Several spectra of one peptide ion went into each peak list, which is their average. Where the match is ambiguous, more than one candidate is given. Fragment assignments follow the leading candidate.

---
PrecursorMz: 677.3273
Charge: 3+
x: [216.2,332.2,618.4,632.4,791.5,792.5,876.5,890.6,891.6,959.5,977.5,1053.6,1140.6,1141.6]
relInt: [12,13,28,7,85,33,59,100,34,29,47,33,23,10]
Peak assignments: 791.5: y7, 890.6: y8, 1053.6: y9, 618.4: b6, 876.5: b9, 977.5: b10, 1140.6: b11, 959.5: b10-H2O, 792.5: y7 13C, 891.6: y8 13C, 1141.6: b11 13C
Call: RESTGSGSNTYVETETLAK (strong, 90%)
PTMs: none; Molecular formula: C83H136N24O35; Monoisotopic mass: 2028.9600 Da; Share of listed intensity explained: 94%; Cleavages seen: 5 of 18; Order not fixed by the main ion series: R1-S6, G7-N9, E13-K19

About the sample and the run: Sample from Zea mays. Fragmentation was done with HCD. Fragment m/z values are accurate only to about 0.5.